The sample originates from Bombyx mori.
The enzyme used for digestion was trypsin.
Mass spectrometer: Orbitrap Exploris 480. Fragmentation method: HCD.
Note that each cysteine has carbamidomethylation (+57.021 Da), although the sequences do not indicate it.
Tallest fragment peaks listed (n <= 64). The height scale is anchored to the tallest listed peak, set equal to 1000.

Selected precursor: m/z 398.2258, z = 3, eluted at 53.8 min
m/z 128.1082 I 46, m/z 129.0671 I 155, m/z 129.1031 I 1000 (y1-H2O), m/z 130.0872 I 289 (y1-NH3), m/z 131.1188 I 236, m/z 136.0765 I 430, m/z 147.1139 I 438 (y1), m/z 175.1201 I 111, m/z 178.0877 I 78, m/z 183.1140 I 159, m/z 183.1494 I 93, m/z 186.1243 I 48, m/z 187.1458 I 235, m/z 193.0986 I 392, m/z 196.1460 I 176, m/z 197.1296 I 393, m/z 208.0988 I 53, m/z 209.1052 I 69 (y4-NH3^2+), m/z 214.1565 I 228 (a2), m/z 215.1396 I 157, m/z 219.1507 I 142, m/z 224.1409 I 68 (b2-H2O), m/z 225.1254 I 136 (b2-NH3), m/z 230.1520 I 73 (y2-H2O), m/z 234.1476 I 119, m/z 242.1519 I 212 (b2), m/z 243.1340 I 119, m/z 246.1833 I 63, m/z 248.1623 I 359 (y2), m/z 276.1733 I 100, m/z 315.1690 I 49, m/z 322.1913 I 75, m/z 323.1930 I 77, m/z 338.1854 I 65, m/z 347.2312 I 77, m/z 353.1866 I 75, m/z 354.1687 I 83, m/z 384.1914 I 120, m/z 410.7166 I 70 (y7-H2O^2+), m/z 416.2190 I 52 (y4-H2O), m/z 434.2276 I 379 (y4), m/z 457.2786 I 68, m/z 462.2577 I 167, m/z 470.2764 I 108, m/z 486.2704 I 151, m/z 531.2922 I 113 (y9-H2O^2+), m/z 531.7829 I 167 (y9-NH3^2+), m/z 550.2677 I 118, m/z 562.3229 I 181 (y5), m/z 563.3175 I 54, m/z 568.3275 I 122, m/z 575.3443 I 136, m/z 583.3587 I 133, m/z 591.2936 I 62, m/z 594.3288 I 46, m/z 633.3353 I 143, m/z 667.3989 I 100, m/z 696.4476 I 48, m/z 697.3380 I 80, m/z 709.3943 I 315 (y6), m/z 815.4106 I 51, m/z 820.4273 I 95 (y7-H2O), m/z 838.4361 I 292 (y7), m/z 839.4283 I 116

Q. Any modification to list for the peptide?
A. None.

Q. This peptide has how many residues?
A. The peptide is 10 residues long.

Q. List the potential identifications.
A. IQIEFKGETK 99%
Further peaks fit a co-eluting peptide: QVSSPLLSHVK (3+), giving y2 246.1833, b3 315.1690, y4 470.2764, y5 583.3587, y6 696.4476